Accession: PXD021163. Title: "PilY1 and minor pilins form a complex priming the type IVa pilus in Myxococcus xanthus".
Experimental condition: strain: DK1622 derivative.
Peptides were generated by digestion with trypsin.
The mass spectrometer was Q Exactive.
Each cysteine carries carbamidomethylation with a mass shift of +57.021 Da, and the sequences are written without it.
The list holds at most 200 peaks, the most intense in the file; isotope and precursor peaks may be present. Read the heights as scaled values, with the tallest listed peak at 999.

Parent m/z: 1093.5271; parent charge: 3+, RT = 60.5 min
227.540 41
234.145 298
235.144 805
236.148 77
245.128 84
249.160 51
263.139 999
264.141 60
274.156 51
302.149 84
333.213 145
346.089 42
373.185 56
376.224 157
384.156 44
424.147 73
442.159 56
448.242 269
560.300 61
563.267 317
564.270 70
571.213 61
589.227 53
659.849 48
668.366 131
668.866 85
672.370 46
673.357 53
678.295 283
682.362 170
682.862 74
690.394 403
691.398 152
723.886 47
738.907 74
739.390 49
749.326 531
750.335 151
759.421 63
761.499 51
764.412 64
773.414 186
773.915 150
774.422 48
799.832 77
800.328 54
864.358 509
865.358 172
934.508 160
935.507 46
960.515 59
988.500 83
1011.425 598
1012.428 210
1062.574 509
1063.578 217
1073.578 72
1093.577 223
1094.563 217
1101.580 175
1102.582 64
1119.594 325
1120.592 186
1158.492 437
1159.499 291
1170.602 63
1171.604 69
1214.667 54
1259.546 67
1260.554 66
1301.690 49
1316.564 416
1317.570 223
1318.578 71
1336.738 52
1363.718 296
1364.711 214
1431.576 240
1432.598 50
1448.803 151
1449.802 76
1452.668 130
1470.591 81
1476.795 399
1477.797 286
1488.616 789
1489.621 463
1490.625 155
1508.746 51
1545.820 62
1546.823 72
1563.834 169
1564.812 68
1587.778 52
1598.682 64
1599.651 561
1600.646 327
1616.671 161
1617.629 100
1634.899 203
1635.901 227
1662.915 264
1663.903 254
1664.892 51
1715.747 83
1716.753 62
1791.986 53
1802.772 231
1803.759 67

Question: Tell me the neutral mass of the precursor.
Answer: 3277.559 Da, where the mass equals 3 times (m/z − 1.00728).

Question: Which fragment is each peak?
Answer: 234.145: y2 | 333.213: y3 | 448.242: y4 | 563.267: y5 | 678.295: y6 | 749.326: y7 | 864.358: y8 | 1011.425: y9 | 1158.492: y10 | 1259.546: y11 | 1316.564: y12 | 1431.576: y13 | 1488.616: y14 | 1616.671: y15 | 1715.747: y16 | 1802.772: y17 | 263.139: b2 | 376.224: b3 | 690.394: b6 | 934.508: b8 | 1062.574: b9 | 1119.594: b10 | 560.300: b10 2+ | 1363.718: b12 | 682.362: b12 2+ | 1476.795: b13 | 738.907: b13 2+ | 1563.834: b14 | 1662.915: b15 | 1470.591: y14-H2O | 1599.651: y15-NH3 | 799.832: y15-H2O 2+ | 245.128: b2-H2O | 1101.580: b10-H2O | 1545.820: b14-H2O | 1546.823: b14-NH3 | 773.414: b14-H2O 2+ | 235.144: a2 | 1448.803: a13 | 1634.899: a15 | 302.149: int(GPF) | 346.089: int(DDD) | 373.185: int(PFQ) | 672.370: int(PFLSVQ) | 236.148: a2 isotope | 264.141: b2 isotope | 564.270: y5 isotope | 682.862: b12 2+ isotope | 691.398: b6 isotope | 750.335: y7 isotope | 773.915: b14-H2O 2+ isotope | 774.422: b14-H2O 2+ 2nd isotope | 800.328: y15-H2O 2+ isotope | 865.358: y8 isotope | 935.507: b8 isotope | 1012.428: y9 isotope | 1063.578: b9 isotope | 1102.582: b10-H2O isotope | 1120.592: b10 isotope | 1159.499: y10 isotope | 1260.554: y11 isotope | 1317.570: y12 isotope | 1318.578: y12 2nd isotope | 1364.711: b12 isotope | 1449.802: a13 isotope | 1477.797: b13 isotope | 1489.621: y14 isotope | 1490.625: y14 2nd isotope | 1600.646: y15-NH3 isotope | 1635.901: a15 isotope | 1716.753: y16 isotope

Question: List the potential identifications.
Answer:
1. VYLTGRPFQGPFLSVQGDGTFFDADDDVSK (high, 99%)

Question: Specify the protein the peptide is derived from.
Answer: Outer membrane protein beta-barrel domain-containing protein (MXAN_5300, Q1D1M2), residues 126 to 155.

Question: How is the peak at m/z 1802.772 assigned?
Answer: That's y17 at m/z 1802.772, in other words the last 17 residues (SVQGDGTFFDADDDVSK), charge 1+.

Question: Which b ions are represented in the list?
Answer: b2, b3, b6, b8, b9, b10, b12, b13, b14 and b15.

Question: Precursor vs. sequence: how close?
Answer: The error is +0.8 ppm, given a calculated m/z of 1093.5262.